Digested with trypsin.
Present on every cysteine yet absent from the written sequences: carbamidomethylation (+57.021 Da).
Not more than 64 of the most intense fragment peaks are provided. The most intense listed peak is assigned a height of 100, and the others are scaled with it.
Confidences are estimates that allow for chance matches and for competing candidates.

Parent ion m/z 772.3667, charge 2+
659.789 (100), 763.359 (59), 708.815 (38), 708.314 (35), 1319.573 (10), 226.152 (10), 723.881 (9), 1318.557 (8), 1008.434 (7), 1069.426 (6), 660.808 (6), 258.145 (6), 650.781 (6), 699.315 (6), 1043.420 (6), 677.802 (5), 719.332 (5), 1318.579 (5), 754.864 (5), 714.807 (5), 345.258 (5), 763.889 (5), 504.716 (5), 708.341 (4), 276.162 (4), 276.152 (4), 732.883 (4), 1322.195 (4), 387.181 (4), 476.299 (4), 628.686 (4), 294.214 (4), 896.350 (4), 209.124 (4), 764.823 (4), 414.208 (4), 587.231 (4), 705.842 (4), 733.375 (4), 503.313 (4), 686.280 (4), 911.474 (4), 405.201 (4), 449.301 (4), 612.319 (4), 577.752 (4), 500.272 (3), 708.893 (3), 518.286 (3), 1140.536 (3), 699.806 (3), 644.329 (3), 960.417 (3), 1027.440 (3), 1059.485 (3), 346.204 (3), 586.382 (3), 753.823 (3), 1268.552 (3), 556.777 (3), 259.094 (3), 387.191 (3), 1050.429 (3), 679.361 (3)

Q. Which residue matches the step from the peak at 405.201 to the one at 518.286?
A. The gap comes to 113.085. The residue that fits is leucine or isoleucine (L/I), residue mass 113.084.

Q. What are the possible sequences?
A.
1. KPHIY(+79.97)YGSLEEK 98%

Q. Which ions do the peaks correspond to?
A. y2 at 276.152 | y3 at 405.201 | y4 at 518.286 | y10 at 1318.579 | y10++ at 659.789 | y11++ at 708.314 | b2 at 226.152 | b4 at 476.299 | b5 at 719.332 | b10 at 1268.552 | b11++ at 699.315 | y2-H2O at 258.145 | y3-H2O at 387.191 | y4-H2O at 500.272 | y6-H2O at 644.329 | y8-H2O at 1050.429 | y10-H2O++ at 650.781 | y11-NH3++ at 699.806 | b8-H2O at 1008.434 | b8-H2O++ at 504.716 | precursor-H2O++ at 763.359 | int. EE at 259.094 | y11++ M+1 at 708.815

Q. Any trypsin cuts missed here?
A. It has none.

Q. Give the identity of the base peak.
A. The annotation at m/z 659.789 is y10++, which stands for the last 10 residues (HIYYGSLEEK), charge 2+.

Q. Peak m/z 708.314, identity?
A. m/z 708.314 represents y11++, namely the last 11 residues (PHIYYGSLEEK), charge 2+.

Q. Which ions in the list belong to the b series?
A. b2, b4, b5, b10 and b11.